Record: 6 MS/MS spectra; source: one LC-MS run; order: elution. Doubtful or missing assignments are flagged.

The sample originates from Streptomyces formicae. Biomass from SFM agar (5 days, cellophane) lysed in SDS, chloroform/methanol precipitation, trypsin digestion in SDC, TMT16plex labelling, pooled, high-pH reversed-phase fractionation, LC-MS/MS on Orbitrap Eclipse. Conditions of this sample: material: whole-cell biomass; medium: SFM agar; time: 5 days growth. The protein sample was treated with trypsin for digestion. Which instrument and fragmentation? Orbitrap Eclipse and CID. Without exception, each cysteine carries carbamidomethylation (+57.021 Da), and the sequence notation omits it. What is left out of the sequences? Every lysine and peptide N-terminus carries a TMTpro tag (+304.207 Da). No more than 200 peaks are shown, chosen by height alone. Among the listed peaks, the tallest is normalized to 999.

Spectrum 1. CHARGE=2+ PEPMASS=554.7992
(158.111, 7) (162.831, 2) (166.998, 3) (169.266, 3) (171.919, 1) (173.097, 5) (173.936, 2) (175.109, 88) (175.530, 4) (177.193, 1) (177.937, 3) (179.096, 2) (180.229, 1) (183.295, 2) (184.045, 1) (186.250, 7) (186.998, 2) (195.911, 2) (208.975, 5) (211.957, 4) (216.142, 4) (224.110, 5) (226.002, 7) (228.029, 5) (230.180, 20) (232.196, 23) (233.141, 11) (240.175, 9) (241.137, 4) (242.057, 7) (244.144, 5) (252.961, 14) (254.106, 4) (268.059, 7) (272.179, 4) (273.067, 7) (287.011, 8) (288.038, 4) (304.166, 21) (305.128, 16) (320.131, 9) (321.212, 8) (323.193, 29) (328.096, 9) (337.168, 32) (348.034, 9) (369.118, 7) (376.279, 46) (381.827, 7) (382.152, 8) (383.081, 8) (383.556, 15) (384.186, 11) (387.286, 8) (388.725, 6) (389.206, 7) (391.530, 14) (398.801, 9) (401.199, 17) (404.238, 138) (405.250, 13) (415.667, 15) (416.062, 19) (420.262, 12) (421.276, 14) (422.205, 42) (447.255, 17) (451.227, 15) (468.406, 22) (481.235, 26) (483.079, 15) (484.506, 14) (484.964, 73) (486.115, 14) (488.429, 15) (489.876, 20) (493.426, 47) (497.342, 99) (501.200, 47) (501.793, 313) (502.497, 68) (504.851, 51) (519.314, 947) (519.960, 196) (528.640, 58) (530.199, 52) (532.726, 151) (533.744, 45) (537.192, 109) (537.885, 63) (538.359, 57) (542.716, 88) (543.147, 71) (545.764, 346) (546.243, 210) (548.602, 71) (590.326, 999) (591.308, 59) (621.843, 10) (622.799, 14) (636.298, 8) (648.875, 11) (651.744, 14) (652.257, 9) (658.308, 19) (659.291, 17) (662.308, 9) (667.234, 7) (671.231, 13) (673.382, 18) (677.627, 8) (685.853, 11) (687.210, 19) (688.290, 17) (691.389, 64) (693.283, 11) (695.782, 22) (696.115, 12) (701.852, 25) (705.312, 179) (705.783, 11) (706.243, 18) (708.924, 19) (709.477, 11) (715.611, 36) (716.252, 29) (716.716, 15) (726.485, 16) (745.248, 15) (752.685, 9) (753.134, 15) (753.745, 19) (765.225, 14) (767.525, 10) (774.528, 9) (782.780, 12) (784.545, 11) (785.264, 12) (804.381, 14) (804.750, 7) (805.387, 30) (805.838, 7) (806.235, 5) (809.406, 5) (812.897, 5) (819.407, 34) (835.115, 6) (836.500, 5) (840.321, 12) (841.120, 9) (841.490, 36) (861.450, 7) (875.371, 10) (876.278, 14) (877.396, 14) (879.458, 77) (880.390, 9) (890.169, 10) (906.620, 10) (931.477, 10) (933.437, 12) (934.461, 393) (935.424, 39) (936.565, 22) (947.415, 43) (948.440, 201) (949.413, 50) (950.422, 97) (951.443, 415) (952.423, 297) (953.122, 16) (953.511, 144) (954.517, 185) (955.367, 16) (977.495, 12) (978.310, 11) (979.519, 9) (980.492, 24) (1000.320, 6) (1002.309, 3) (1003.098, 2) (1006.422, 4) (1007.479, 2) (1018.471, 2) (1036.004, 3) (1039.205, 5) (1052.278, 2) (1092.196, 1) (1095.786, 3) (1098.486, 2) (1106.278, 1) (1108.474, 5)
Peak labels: 376.279: a1 | 519.314: b2 | 590.326: b3 | 673.382: b4-H2O | 688.290: y6-NH3 | 691.389: b4 | 705.312: y6 | 934.461: b6
Sequences that fit: {"VDATQDR": "50%", "VDATNER": "25%"}
Different peptides fit this precursor.
Neutral mass: 1107.584 Da

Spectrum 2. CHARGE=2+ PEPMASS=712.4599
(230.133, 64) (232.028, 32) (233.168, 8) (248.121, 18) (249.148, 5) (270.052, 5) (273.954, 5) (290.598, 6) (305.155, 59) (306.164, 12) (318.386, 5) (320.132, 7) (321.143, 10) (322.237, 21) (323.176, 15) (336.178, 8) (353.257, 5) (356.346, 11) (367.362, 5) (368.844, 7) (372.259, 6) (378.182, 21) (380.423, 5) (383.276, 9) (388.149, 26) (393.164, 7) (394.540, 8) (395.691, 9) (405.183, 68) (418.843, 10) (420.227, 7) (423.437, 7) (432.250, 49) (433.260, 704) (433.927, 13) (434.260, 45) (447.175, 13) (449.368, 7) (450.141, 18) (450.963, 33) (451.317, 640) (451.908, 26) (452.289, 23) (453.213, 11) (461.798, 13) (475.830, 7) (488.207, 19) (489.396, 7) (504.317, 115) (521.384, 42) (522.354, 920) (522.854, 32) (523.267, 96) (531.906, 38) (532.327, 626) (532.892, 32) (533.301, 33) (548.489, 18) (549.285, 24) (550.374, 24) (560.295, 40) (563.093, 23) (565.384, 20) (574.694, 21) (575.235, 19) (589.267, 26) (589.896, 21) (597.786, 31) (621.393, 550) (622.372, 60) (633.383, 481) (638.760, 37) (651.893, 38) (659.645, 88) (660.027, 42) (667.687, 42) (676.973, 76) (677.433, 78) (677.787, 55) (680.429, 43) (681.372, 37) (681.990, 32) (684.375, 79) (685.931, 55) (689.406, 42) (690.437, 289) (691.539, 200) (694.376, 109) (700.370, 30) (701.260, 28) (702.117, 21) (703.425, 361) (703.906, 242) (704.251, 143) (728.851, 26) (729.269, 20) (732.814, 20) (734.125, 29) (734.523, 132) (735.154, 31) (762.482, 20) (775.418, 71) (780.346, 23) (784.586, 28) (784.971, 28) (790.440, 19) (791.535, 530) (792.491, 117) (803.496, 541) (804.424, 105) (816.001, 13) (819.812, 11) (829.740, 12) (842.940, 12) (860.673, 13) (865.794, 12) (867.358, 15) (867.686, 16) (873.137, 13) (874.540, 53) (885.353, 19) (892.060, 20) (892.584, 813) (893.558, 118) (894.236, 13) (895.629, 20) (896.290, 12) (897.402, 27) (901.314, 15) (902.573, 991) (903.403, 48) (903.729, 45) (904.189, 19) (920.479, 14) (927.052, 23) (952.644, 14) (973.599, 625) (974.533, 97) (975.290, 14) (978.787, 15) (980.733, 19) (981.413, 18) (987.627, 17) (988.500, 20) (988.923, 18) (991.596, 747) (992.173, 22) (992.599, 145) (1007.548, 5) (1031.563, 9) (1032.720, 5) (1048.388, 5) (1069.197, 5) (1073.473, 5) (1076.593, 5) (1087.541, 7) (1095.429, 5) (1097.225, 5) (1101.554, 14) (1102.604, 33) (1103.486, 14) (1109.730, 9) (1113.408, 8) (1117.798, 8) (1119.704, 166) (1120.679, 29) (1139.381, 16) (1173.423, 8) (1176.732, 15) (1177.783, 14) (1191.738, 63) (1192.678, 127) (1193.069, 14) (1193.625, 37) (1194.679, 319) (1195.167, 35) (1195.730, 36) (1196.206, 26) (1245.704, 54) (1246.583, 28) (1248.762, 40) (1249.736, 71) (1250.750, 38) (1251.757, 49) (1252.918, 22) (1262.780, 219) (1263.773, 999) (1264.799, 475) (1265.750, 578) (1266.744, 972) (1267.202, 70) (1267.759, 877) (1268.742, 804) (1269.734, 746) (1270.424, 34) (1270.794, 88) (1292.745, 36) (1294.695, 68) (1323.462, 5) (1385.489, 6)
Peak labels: 433.260: b1 | 434.260: b1 M+1 | 451.317: y1 | 522.354: y2 | 532.327: b2 | 633.383: b3 | 690.437: b4 | 734.523: y4 | 791.535: y5 | 803.496: b5 | 874.540: y6-H2O | 892.584: y6 | 902.573: b6 | 973.599: b7
Sequences that fit: {"QVTGLVAK": "99%"}
Precursor mass error: -0.2 ppm
Protein match: 1-deoxy-D-xylulose-5-phosphate synthase (dxs, A0A291QIA1)
Residues: 615-622
Neutral mass: 1422.905 Da
Residues the ladder does not order: none

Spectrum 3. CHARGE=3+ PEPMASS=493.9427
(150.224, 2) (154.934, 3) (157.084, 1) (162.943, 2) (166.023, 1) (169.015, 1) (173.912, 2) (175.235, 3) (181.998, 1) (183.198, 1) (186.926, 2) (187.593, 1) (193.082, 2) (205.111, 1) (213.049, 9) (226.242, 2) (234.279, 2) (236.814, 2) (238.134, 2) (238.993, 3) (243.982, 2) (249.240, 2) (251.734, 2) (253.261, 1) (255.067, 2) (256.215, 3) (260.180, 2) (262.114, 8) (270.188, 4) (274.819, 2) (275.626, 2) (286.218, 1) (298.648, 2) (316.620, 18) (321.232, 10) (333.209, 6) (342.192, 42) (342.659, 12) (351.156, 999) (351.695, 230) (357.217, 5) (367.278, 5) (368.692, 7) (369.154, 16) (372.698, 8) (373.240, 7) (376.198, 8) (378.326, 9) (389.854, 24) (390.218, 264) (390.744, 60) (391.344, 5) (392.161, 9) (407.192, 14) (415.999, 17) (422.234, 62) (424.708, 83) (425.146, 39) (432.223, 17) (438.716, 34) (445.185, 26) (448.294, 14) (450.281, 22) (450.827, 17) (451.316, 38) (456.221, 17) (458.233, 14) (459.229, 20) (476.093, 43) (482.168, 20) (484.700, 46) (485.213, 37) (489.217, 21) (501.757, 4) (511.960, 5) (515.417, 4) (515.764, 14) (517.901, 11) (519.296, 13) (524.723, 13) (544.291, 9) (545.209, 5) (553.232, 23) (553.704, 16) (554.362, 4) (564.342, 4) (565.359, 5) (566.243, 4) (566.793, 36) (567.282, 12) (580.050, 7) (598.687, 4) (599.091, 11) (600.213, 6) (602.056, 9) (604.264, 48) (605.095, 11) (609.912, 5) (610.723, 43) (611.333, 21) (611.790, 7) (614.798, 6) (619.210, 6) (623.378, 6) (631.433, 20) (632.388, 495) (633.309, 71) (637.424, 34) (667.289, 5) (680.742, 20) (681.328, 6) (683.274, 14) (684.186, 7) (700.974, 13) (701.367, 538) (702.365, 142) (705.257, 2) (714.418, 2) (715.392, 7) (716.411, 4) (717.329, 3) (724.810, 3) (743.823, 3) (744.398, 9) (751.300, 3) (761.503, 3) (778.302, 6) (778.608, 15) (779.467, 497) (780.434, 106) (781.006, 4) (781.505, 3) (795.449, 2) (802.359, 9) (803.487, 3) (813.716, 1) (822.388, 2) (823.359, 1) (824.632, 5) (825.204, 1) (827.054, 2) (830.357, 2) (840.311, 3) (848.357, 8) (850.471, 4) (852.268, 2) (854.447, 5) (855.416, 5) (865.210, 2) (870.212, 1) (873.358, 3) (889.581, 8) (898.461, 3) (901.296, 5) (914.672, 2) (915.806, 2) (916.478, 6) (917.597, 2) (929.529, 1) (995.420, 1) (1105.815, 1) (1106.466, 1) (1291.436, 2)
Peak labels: 342.659: y7-NH3 2+ | 357.217: y3-H2O | 424.708: y8 2+ | 519.296: b2 | 632.388: b3 | 701.367: y7 | 702.365: y7 M+1 | 779.467: b4
Sequences that fit: {"VDIFPDGGISR": "90%"}
Precursor mass error: +0.6 ppm
Protein match: Probable allantoicase (alc, A0A291QJ86)
Residues: 337-347
Neutral mass: 1478.806 Da
Residues the ladder does not order: V1-D2, P5-R11

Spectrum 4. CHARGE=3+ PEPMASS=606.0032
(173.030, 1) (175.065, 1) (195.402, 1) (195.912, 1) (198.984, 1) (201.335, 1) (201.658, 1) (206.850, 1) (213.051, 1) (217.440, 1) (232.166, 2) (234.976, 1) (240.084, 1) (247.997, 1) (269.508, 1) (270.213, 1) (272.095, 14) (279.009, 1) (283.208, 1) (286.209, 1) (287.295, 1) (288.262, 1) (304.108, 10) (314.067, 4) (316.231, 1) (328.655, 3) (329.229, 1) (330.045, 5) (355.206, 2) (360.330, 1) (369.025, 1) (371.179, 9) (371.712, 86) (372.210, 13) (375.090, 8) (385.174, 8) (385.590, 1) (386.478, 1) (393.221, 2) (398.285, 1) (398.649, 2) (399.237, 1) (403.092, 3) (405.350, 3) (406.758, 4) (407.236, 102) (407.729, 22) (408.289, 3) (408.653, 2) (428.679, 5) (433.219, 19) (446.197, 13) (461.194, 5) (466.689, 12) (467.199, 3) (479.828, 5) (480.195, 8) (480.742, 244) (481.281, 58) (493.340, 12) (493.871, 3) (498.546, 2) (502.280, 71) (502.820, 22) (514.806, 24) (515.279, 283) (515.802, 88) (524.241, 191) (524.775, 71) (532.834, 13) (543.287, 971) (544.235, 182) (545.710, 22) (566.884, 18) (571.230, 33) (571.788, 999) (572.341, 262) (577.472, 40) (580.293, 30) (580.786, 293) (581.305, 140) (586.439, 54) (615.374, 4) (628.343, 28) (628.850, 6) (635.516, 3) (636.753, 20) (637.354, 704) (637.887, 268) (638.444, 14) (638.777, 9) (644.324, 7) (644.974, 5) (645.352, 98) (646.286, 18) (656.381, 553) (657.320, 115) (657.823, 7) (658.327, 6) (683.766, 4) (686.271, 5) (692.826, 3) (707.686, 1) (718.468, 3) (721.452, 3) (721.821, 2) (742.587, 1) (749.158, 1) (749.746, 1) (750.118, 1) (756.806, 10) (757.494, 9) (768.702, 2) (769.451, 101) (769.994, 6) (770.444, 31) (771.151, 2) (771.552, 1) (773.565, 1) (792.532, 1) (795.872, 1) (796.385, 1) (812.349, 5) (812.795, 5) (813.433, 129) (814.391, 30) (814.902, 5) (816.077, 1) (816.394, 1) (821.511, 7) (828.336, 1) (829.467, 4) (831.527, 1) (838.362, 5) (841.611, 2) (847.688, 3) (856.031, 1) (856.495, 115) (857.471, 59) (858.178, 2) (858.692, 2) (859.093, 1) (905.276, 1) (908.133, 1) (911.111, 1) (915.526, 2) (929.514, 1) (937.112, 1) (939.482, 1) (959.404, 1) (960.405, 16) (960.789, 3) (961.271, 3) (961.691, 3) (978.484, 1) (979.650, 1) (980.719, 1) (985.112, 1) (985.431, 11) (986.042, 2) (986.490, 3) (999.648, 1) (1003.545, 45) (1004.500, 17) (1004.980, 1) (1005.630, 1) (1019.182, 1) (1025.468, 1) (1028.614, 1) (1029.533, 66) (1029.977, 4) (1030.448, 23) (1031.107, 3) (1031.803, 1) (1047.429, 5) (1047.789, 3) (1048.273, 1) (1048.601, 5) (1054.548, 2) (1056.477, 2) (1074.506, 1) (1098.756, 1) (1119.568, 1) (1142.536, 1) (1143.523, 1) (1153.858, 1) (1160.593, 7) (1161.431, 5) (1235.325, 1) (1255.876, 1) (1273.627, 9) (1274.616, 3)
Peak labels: 502.280: y9 2+ | 543.287: y5 | 645.352: b4 | 656.381: y6 | 769.451: y7 | 770.444: y7 M+1 | 813.433: b6 | 856.495: y8 | 1003.545: y9 | 1029.533: b8-H2O | 1160.593: b9
Sequences that fit: {"GAPDPAFSLLPAAER": "90%"}
Precursor mass error: +1.4 ppm
Protein match: Phosphoglycerate kinase (pgk, A0A291Q5S5)
Residues: 66-80
Neutral mass: 1814.988 Da
Residues the ladder does not order: G1-D4, P5-A6, P11-R15

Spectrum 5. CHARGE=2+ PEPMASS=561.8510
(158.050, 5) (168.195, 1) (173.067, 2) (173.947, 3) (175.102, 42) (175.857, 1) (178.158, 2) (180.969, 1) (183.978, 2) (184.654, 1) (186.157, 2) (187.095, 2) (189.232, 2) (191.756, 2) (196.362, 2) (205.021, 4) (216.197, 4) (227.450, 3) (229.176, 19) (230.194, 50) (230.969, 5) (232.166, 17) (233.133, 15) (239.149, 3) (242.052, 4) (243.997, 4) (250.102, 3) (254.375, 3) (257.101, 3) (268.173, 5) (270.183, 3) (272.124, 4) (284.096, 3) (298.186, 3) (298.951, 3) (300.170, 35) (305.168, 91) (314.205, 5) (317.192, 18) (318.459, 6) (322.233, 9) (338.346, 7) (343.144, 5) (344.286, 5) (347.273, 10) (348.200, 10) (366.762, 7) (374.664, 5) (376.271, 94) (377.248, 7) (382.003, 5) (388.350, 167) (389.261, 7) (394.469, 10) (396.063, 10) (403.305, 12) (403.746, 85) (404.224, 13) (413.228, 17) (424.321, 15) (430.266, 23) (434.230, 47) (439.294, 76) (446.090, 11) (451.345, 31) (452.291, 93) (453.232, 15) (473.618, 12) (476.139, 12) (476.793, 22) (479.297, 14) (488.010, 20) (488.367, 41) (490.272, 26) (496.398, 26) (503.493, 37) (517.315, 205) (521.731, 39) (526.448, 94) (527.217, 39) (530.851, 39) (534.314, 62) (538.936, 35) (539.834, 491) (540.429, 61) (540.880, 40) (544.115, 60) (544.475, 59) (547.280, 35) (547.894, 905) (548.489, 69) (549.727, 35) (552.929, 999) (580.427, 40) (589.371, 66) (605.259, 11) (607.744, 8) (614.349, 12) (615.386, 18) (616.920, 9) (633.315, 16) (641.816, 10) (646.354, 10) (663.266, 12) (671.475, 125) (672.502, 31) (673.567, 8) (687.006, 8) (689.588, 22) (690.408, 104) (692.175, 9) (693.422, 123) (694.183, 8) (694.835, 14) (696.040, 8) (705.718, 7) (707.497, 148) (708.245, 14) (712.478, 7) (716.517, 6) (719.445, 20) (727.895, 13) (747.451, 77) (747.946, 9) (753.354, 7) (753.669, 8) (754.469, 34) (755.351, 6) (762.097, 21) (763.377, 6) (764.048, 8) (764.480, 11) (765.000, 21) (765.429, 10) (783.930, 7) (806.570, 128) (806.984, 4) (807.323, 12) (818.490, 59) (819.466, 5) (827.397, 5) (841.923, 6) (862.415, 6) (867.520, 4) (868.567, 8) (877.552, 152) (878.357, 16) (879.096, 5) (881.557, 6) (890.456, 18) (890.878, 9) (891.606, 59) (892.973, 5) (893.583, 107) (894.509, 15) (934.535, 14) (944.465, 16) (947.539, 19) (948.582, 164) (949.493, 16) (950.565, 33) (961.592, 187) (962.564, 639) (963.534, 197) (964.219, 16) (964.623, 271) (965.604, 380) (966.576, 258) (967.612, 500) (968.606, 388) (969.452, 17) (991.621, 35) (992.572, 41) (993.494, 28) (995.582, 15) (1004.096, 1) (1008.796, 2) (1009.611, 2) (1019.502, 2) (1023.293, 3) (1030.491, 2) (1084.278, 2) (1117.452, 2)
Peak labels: 300.170: y3-NH3 | 317.192: y3 | 430.266: y4 | 452.291: b1 | 693.422: b4 | 877.552: b6 | 948.582: b7
Sequences that fit: {"FGALLAAR": "90%"}
Precursor mass error: -0.6 ppm
Protein match: Multifunctional fusion protein (mtnB, A0A291Q4R2)
Residues: 42-49
Neutral mass: 1121.687 Da
Residues the ladder does not order: G2-L4

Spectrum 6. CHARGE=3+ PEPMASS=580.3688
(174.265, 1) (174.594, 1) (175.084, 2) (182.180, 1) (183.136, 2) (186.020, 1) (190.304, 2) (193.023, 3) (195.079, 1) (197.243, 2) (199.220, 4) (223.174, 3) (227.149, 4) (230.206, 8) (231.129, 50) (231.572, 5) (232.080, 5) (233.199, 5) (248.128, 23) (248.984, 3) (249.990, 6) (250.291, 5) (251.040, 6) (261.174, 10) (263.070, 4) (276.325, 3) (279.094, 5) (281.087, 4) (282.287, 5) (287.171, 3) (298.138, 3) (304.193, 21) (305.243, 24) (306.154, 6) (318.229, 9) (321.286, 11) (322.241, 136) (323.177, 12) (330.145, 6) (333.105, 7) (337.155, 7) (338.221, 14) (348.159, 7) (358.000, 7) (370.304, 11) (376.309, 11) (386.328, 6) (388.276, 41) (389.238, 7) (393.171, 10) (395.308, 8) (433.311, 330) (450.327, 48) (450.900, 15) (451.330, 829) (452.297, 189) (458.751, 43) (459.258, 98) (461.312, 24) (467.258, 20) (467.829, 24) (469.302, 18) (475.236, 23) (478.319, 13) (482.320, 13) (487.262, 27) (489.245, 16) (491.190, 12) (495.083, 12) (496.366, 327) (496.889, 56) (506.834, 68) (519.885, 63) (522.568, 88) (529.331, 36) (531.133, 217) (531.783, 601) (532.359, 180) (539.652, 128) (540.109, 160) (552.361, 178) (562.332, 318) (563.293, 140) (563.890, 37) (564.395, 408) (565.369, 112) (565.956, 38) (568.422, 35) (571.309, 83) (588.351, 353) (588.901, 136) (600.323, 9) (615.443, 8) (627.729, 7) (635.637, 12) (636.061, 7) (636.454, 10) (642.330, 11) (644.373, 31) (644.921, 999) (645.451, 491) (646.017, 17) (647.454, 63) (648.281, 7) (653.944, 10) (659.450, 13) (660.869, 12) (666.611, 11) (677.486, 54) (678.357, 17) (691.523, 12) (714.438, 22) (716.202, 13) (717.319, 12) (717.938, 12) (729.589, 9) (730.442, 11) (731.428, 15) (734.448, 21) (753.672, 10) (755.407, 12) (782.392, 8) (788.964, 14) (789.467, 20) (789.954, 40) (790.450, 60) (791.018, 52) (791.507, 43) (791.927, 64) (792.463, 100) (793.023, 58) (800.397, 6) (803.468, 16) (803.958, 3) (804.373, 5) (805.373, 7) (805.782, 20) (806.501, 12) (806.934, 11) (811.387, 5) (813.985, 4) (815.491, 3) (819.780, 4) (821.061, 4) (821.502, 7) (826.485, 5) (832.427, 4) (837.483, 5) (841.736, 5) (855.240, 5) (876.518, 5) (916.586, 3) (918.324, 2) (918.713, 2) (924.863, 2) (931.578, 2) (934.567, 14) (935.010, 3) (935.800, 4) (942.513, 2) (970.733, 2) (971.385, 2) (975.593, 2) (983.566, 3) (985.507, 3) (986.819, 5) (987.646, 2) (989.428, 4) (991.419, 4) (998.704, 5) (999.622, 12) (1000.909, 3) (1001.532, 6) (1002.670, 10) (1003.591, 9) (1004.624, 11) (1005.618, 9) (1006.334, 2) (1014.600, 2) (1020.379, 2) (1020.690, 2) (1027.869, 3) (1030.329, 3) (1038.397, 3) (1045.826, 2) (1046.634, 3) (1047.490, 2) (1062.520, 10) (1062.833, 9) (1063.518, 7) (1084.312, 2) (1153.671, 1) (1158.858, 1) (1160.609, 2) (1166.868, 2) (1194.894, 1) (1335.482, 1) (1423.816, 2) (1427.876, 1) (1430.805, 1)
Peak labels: 433.311: y1-H2O | 451.330: y1 | 564.395: y2 | 677.486: y3 | 734.448: b5 | 803.468: b6-H2O | 821.502: b6 | 916.586: b7-H2O | 934.567: b7 | 987.646: y7-H2O
Sequences that fit: {"GLTASSLGALLK": "90%"}
Precursor mass error: -0.2 ppm
Protein match: CTP synthase (pyrG, A0A291Q5H8)
Residues: 30-41
Neutral mass: 1738.085 Da
Residues the ladder does not order: G1-S5, G8-A9